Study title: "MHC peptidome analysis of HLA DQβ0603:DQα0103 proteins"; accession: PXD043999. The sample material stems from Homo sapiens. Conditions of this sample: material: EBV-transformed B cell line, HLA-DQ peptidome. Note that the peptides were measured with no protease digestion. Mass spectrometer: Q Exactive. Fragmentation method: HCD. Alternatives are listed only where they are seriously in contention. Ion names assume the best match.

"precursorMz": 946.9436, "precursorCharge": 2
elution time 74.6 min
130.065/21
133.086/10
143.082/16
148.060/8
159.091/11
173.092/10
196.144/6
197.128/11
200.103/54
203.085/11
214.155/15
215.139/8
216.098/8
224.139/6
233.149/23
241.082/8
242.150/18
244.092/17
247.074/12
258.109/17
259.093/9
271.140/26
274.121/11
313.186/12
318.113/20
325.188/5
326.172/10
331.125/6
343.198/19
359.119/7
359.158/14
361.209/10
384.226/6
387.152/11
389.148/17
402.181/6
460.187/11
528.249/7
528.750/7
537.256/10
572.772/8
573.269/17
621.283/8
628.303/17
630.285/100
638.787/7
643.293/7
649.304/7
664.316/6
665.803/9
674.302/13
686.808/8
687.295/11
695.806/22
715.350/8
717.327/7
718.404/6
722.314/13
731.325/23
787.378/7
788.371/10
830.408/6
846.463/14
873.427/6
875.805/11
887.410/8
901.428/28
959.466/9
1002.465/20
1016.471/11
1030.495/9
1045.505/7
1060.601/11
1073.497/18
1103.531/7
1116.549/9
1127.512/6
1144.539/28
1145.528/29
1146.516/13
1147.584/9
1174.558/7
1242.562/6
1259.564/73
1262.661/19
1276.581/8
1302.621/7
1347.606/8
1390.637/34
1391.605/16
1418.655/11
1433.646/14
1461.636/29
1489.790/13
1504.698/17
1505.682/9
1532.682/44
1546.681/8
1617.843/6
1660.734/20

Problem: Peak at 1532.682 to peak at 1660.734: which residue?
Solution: Difference 128.052, in line with glutamine (Q) (residue mass 128.059).

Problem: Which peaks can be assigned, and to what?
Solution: 233.149 -> y(2) +IT, 361.209 -> y(3) +Q, 244.092 -> b(2) +NE, 359.119 -> b(3) +D, 628.303 -> b(5) +LR, 1002.465 -> b(8) +SWT, 1073.497 -> b(9) +A, 537.256 -> b(9)++, 1144.539 -> b(10) +A, 572.772 -> b(10)++, 1259.564 -> b(11) +D, 630.285 -> b(11)++, 695.806 -> b(12)++ +M, 1461.636 -> b(13) +A, 731.325 -> b(13)++, 1532.682 -> b(14) +A, 1660.734 -> b(15) +Q, 887.410 -> b(16)++ +I, 215.139 -> y(2)-H2O, 343.198 -> y(3)-H2O, 528.249 -> b(9)-H2O++, 1127.512 -> b(10)-NH3, 621.283 -> b(11)-H2O++, 686.808 -> b(12)-H2O++, 687.295 -> b(12)-NH3++, 722.314 -> b(13)-H2O++, 216.098 -> a(2), 331.125 -> a(3), 1045.505 -> a(9), 1116.549 -> a(10), 1433.646 -> a(13), 143.082 -> int AA, 173.092 -> int TA, 200.103 -> int AQ, 203.085 -> int MA, 214.155 -> int QI-CO, 242.150 -> int QI, 247.074 -> int DM, 258.109 -> int AAD, 271.140 -> int AAQ, 274.121 -> int MAA, 313.186 -> int AQI, 318.113 -> int ADM, 359.158 -> int TAAD, 384.226 -> int AAQI, 389.148 -> int AADM, 402.181 -> int MAAQ, 159.091 -> imm(W), 528.750 -> b(9)-H2O++ M+1

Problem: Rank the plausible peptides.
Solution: NEDLRSWTAADMAAQIT (0.99)